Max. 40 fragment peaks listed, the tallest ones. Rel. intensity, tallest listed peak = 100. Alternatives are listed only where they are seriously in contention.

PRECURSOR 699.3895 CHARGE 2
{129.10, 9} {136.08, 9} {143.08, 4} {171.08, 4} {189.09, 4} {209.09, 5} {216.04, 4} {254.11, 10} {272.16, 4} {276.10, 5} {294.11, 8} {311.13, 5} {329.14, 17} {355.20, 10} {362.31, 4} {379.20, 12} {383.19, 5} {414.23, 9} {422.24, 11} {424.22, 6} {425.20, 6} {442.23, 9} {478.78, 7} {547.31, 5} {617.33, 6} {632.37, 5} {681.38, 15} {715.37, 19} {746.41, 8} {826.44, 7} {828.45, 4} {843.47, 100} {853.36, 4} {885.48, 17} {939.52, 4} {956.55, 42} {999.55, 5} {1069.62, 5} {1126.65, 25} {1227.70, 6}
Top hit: [+42.0106]-QTGILPNSELRK
Probability correct: 0.80
Lower-ranked matches: none found
Fragment ions: 632.37 is y5, 746.41 is y6, 843.47 is y7, 422.24 is y7²⁺, 956.55 is y8, 478.78 is y8²⁺, 1069.62 is y9, 1126.65 is y10, 1227.70 is y11, 171.08 is b1, 329.14 is b3, 442.23 is b4, 129.10 is y1-H2O, 826.44 is y7-NH3, 939.52 is y8-NH3, 254.11 is b2-H2O, 311.13 is b3-H2O, 424.22 is b4-H2O, 425.20 is b4-NH3, 617.33 is b11-H2O²⁺, 143.08 is a1, 414.23 is a4, 272.16 is int(TGI)

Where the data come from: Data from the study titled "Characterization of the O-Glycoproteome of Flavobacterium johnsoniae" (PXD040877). The sample was prepared from Flavobacterium johnsoniae UW101. Sample details: strain: UW101; extract: SDS-PAGE gel bands, trypsin digest. Protease for the digest: trypsin. Run on Orbitrap Fusion Lumos.